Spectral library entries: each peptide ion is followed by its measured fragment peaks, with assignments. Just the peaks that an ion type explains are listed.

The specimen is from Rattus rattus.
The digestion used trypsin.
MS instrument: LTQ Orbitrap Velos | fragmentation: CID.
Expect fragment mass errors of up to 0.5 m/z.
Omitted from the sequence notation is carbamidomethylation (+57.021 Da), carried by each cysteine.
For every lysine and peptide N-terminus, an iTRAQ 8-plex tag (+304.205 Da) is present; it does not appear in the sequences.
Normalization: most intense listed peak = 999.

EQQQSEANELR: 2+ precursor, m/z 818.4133
288.26	239	y2
434.28	473	b1
514.24	111	y4-NH3
531.22	124	y4
562.33	265	b2
602.33	507	y5
603.38	120	y5 13C
690.45	315	b3
731.36	233	y6
732.47	94	y6 13C
905.54	122	b5
928.45	82	y8-H2O
946.56	307	y8
947.52	91	y8 13C
1017.56	76	b6-NH3
1034.54	354	b6
1035.49	100	b6 13C
1056.56	96	y9-H2O
1074.61	215	y9
1075.55	115	y9 13C
1105.60	130	b7
1184.61	136	y10-H2O
1185.55	282	y10-NH3
1186.66	106	y10-NH3 13C
1202.59	566	y10
1203.59	316	y10 13C
1219.62	135	b8
1331.64	999	b9-NH3
1332.63	592	b9-NH3 13C
1348.63	452	b9
1349.67	169	b9 13C
1461.71	135	b10
1462.66	91	b10 13C
Est. probability: 99%

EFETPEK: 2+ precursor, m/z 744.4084
433.35	88	y1-H2O
434.31	814	b1
435.37	154	b1 13C
451.37	570	y1
452.44	74	y1 13C
553.35	154	a2
580.37	84	y2
581.33	393	b2
677.48	999	y3
678.45	202	y3 13C
682.46	101	a3
710.45	868	b3
711.59	333	b3 13C
778.54	607	y4
779.56	168	y4 13C
783.50	90	a4
793.48	487	b4-H2O
794.48	118	b4-H2O 13C
811.50	576	b4
812.48	179	b4 13C
889.54	110	y5-H2O
907.60	241	y5
908.56	90	b5
1037.61	391	b6
1038.57	159	b6 13C
1054.64	743	y6
1055.61	354	y6 13C
Est. probability: 90%